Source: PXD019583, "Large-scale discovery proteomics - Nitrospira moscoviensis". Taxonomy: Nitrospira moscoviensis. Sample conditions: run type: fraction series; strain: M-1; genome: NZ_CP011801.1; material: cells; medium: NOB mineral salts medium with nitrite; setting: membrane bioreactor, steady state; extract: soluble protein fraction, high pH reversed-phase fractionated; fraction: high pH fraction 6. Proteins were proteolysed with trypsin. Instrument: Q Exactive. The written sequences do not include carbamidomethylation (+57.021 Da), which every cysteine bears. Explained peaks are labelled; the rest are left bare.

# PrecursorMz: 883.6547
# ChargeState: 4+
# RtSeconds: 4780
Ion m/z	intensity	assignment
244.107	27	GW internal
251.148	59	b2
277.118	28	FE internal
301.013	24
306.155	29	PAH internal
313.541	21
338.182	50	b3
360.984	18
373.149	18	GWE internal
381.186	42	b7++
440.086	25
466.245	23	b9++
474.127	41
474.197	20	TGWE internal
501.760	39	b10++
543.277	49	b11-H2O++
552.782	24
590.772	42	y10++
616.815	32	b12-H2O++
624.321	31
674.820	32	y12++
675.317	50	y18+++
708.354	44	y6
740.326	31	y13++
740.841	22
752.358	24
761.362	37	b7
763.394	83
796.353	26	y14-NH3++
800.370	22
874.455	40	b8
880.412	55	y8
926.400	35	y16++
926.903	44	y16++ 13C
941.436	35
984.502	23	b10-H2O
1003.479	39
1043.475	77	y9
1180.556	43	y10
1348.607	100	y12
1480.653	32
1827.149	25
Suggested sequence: LHSSHAQLGATFEEATGWEMPAHYGDVAAEYR
Posterior probability: 0.90
Mods: none
Chemical formula: C156H223N43O50S
Mass error: -1.5 ppm
Bond coverage: 14 of 31
Protein match: Putative Aminomethyltransferase, glycine cleavage system T protein (NITMOv2_0944, A0A0K2G8U3)
Neutral mass: 3530.590 Da
Order taken from the database: L1-H2, S4-Q7, T11-E14, A15-T16, G17-E19, P21-A22, G25-D26, V27-R32